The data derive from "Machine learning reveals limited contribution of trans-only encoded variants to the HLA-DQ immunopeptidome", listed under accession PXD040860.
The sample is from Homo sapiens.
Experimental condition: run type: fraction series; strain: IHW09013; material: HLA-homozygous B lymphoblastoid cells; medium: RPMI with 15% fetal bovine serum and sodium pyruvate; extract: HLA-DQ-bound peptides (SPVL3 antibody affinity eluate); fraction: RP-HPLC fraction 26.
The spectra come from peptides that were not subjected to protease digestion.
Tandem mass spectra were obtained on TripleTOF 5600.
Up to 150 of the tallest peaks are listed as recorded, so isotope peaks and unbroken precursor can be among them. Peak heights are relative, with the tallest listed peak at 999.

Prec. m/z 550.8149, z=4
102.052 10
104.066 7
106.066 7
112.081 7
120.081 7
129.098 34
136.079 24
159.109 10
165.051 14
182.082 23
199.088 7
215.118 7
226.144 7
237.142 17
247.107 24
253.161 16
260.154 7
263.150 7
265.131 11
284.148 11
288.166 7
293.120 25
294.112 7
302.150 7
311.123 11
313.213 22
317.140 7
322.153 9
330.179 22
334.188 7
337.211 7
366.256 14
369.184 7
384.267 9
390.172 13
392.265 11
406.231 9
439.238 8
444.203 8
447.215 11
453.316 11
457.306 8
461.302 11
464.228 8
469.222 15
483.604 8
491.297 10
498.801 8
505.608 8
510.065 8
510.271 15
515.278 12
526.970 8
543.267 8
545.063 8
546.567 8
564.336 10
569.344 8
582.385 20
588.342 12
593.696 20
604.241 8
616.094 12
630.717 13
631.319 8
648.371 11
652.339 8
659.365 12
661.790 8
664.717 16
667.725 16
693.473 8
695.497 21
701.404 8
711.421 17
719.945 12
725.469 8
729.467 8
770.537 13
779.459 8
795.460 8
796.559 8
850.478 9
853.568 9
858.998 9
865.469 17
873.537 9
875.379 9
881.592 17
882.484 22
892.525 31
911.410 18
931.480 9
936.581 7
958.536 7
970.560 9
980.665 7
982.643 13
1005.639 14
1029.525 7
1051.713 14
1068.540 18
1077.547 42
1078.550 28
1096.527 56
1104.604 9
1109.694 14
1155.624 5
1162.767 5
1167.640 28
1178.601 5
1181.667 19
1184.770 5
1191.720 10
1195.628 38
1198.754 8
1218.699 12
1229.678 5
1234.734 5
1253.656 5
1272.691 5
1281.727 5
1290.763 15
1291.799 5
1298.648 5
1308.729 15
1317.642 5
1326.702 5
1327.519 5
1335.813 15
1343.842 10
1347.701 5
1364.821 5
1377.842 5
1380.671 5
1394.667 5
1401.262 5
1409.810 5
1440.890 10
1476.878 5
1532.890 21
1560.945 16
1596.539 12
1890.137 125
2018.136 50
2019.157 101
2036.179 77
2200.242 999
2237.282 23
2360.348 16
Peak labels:
182.08  y1 +Y
311.12  y2 +E
439.24  y3 +K
510.27  y4 +A
779.46  y6 +RL
892.53  y7 +L
1005.64  y8 +L
1191.72  y10 +SV
1290.76  y11 +V
313.21  b2 +RR
1096.53  b9
1195.63  b10 +V
1308.73  b11 +L
711.42  b12^2 +L
564.34  b14^3 +RL
1890.14  b16 +AK
630.72  b16^3
2019.16  b17 +E
293.12  y2-H2O
1343.84  y12-H2O
659.37  b5-NH3
330.18  b5-NH3^2
447.22  b7-NH3^2
1178.60  b10-NH3
1560.95  b13-NH3
936.58  b16-H2O^2
1167.64  a10
546.57  prec-NH3^4
2200.24  prec
390.17  int PEY
136.08  imm(Y)
Possible peptides:
#1 RRHPEYAVSVLLRLAKEY	99%
Monoisotopic mass: 2199.2277 Da; Error: +1.3 ppm; Share of listed intensity explained: 56%; Backbone bonds with an ion: 11 of 17; Protein match: Albumin (ALB, P02769); Position in protein: 359-376; Protein's organism: Bos taurus; Neutral mass: 2199.230 Da; Residues the ladder does not order: H3-A7, R13-L14